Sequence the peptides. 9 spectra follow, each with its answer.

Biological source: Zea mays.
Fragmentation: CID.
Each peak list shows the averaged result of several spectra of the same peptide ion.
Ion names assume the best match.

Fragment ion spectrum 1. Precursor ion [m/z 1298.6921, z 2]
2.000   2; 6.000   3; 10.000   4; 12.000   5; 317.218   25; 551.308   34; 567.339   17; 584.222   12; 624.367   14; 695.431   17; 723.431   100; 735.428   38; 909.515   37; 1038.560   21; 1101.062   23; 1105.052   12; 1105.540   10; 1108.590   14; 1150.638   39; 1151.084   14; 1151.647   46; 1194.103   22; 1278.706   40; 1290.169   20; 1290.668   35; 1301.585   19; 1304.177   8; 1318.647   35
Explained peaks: 317.22 = y3, 551.31 = y5, 735.43 = y7, 1318.65 = y13, 567.34 = b6, 624.37 = b7, 723.43 = b8, 909.52 = b9, 1150.64 = b11, 1278.71 = b12, 1301.59 = y13-NH3, 695.43 = a8, 1290.17 = p-NH3^2, 584.22 = internal PDAAND, 1151.65 = b11+i, 1290.67 = p-NH3^2+i
Suggested sequence: IPSVGLGVWQIQPDAANDAIYAAVK (prob. 90%)

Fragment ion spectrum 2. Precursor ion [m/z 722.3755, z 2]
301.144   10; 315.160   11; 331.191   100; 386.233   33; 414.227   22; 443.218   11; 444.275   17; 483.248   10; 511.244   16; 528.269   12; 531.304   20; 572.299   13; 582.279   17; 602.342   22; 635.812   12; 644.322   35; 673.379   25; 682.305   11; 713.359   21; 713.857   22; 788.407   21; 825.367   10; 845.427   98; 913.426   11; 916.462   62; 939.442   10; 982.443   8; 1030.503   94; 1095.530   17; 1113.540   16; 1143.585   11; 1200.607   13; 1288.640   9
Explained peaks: 331.19 = y3, 444.28 = y4, 531.30 = y5, 602.34 = y6, 673.38 = y7, 788.41 = y8, 845.43 = y9, 916.46 = y10, 1030.50 = y11, 1143.59 = y12, 572.30 = y12^2, 1200.61 = y13, 644.32 = y14^2, 301.14 = b4, 414.23 = b5, 528.27 = b6, 913.43 = b11, 1113.54 = b13, 635.81 = y14-NH3^2, 511.24 = b6-NH3, 582.28 = b7-NH3, 825.37 = b10-NH3, 982.44 = b12-H2O, 1095.53 = b13-H2O, 386.23 = a5, 713.36 = p-H2O^2, 713.86 = p-NH3^2
Suggested sequence: GVSGLNAGN[+0.9840]AASIPSK (prob. 99%)

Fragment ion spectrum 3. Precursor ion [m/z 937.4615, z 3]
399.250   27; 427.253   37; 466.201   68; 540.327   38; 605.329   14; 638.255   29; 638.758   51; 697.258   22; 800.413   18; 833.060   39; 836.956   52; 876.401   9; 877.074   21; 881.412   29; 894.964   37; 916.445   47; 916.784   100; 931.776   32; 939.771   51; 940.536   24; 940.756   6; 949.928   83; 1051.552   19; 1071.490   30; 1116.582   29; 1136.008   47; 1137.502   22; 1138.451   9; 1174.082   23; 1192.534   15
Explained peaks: 466.20 = y4, 1138.45 = y10, 638.26 = y11^2, 1071.49 = y19^2, 1136.01 = y20^2, 1192.53 = y21^2, 833.06 = y22^3, 427.25 = b4, 540.33 = b5, 800.41 = b7, 836.96 = b15^2, 399.25 = a4, 931.78 = p-NH3^3
Suggested sequence: LAEIIEMIHTASLIHDDVIDDSGM[+15.9949]R (prob. 90%)

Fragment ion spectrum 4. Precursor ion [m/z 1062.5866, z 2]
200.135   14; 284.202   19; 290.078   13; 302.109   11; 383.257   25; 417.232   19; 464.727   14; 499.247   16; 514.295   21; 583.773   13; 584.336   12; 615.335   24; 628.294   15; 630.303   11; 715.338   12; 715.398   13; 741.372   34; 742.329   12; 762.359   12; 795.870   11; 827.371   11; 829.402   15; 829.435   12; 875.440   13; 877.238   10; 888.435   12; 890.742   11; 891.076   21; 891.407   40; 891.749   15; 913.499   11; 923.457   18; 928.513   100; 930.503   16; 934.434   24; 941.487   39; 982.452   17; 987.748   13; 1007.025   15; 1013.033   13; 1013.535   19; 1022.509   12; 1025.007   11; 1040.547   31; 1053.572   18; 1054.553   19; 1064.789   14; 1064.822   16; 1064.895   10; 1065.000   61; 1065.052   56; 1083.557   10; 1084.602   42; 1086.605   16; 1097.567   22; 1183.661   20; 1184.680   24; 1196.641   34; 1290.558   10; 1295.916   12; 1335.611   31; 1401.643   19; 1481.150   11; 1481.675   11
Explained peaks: 715.40 = y6, 928.51 = y9, 514.30 = y10^2, 1084.60 = y11, 1183.66 = y12, 499.25 = b5, 741.37 = b7, 941.49 = b9, 1040.55 = b10, 1097.57 = b11, 1196.64 = b12, 584.34 = y5-NH3, 913.50 = a9, 1053.57 = p-H2O^2, 628.29 = internal PNSSLE, 1184.68 = y12+i
Suggested sequence: IPNSSLESIVGVGGVNLAEIR (prob. 90%)

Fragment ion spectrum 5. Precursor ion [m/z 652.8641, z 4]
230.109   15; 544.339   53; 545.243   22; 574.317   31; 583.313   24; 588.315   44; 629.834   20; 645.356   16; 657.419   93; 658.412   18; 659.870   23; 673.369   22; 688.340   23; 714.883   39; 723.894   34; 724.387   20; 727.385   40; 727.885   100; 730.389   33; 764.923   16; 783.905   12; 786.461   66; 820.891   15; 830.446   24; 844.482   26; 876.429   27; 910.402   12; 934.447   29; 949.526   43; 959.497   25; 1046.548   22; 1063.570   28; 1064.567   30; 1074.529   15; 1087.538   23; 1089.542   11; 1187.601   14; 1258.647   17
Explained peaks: 544.34 = y5, 657.42 = y6, 786.46 = y7, 949.53 = y8, 1063.57 = y9, 588.32 = b11^2, 673.37 = b13^2, 723.89 = b14^2, 830.45 = b16^2, 1046.55 = y9-NH3, 645.36 = b6-NH3, 714.88 = b14-H2O^2, 764.92 = b15-NH3^2, 658.41 = y6+i, 724.39 = b14^2+i, 1064.57 = y9+i
Suggested sequence: KLPSVHLGVDEIGTVNYEIGNLIK (prob. 90%)

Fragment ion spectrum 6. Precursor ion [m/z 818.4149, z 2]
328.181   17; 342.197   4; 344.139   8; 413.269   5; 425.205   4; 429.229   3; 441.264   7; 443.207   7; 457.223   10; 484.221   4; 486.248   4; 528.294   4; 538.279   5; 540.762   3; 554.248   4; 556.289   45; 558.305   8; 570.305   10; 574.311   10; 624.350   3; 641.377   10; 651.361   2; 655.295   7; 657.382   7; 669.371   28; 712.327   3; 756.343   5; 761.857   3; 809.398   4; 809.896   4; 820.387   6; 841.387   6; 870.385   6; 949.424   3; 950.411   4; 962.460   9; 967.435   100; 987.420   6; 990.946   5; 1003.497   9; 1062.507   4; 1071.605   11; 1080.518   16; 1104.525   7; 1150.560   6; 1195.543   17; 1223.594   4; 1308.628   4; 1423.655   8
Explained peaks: 425.21 = y3, 554.25 = y4, 655.30 = y5, 756.34 = y6, 870.39 = y7, 967.44 = y8, 484.22 = y8^2, 1080.52 = y9, 540.76 = y9^2, 1195.54 = y10, 1308.63 = y11, 1423.66 = y12, 712.33 = y12^2, 761.86 = y13^2, 328.18 = b3, 441.26 = b4, 556.29 = b5, 669.37 = b6, 949.42 = y8-H2O, 950.41 = y8-NH3, 1062.51 = y9-H2O, 538.28 = b5-H2O, 651.36 = b6-H2O, 413.27 = a4, 528.29 = a5, 641.38 = a6, 809.40 = p-H2O^2, 809.90 = p-NH3^2, 342.20 = internal LDL, 344.14 = internal DLD, 443.21 = internal VDLD, 457.22 = internal DLDL
Suggested sequence: IVDLDLPNTTESYR (prob. 99%)

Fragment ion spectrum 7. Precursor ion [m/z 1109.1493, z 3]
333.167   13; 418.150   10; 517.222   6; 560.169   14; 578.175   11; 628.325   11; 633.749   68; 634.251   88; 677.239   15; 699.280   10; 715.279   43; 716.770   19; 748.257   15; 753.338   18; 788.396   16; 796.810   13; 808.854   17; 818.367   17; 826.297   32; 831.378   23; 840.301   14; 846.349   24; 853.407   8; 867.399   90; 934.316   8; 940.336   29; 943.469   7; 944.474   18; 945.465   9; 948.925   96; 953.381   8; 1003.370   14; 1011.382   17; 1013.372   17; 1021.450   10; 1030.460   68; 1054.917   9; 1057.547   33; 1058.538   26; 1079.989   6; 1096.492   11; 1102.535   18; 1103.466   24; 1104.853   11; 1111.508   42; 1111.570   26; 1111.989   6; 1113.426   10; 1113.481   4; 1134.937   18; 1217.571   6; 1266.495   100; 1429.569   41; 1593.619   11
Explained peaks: 333.17 = y3, 826.30 = y7, 940.34 = y8, 1011.38 = y9, 1266.50 = y12, 633.75 = y12^2, 1429.57 = y13, 715.28 = y13^2, 796.81 = y14^2, 846.35 = y15^2, 1054.92 = y20^2, 1134.94 = y21^2, 831.38 = b8, 944.47 = b9, 1057.55 = b10, 1217.57 = b11, 1103.47 = p-NH3^3, 634.25 = y12^2+i, 945.47 = b9+i, 1058.54 = b10+i
Suggested sequence: IPATDFDALIC[+57.0215]GSGSEVYYPGTANC[+57.0215]M[+15.9949]DAEGK (prob. 90%)

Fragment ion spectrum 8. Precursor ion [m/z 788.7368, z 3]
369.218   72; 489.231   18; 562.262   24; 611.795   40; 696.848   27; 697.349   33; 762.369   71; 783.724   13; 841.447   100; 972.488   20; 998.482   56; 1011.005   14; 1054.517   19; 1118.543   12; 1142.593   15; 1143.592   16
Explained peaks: 369.22 = y3, 841.45 = y7, 972.49 = y8, 1142.59 = y10, 1118.54 = y20^2, 562.26 = b10^2, 611.80 = b11^2, 696.85 = b13^2, 762.37 = b14^2, 998.48 = b18^2, 697.35 = b13^2+i, 1143.59 = y10+i
Suggested sequence: KESPGGPWHFVGLMPLFDPPR (prob. 90%)

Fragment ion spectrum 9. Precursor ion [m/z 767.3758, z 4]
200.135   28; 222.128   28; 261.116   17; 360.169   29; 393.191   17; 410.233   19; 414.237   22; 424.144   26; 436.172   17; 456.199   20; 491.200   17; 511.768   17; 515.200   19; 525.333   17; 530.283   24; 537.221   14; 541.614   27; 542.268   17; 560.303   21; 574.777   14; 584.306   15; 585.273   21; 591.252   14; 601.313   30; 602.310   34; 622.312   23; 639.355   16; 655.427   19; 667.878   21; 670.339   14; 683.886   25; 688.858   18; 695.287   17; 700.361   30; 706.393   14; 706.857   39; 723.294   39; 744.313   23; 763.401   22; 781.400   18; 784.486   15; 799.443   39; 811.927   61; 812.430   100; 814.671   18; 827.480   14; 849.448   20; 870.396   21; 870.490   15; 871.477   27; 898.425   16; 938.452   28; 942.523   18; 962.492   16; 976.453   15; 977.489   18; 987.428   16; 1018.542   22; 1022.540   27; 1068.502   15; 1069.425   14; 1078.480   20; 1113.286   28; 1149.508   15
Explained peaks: 530.28 = y4, 601.31 = y5, 700.36 = y6, 799.44 = y7, 870.49 = y8, 414.24 = y12^3, 706.86 = y14^2, 763.40 = y15^2, 811.93 = y16^2, 541.61 = y16^3, 723.29 = b7, 584.31 = y5-NH3, 977.49 = y19-H2O^2, 976.45 = b10-H2O, 695.29 = a7, 812.43 = y16^2+i
Suggested sequence: LGFGC[+57.0215]MGLTGTYN[+0.9840]APLGDEAVAAVVAHAFR (prob. 90%)